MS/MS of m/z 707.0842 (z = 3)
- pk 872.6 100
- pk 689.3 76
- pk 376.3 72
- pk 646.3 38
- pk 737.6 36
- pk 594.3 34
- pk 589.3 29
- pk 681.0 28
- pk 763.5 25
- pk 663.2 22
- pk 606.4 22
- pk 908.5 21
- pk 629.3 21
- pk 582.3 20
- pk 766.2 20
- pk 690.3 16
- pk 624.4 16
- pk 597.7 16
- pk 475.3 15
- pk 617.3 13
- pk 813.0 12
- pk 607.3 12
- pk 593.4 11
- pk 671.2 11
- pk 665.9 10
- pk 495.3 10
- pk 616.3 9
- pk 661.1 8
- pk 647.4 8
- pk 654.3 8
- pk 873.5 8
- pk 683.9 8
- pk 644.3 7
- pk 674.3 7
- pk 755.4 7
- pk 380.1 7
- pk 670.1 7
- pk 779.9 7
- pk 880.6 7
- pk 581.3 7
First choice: FAYLVSNIPIELLGNVK[TMT6plex] (prob. 0.99)
Formula: C98[13C]4H164N21[15N]O26; Matched intensity: 65%; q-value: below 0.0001; Source protein: Cytochrome P450 7B1 (CYP7B1, O75881); Protein positions: 223-239; Protein's organism: Homo sapiens; Measured neutral mass: 2118.231 Da
What each peak is: 872.6 -> y6+ or b16++; 376.3 -> y1+; 646.3 -> y4+; 737.6 -> b13++; 594.3 -> b5+; 589.3 -> y3+; 681.0 -> b12++; 763.5 -> y12++; 663.2 -> y10++ or b6-H2O+; 606.4 -> y9++; 908.5 -> b8+; 629.3 -> y4-NH3+; 766.2 -> b14++; 624.4 -> b11++; 475.3 -> y2+; 813.0 -> y13++; 495.3 -> b4+; 647.4 -> y4+ isotope

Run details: Organism of origin: Homo sapiens. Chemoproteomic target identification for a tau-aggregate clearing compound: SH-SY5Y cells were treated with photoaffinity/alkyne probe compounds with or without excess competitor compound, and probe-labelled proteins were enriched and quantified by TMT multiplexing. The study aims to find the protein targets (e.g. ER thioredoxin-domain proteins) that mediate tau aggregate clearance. Sample details: strain: SH-SY5Y; material: cell lysate; extract: streptavidin enrichment of probe-labelled proteins. Peptides were generated by digestion with trypsin. Data were collected with CID fragmentation on Orbitrap Fusion Lumos. Fragments were measured at unit resolution, so match them within 0.5 m/z.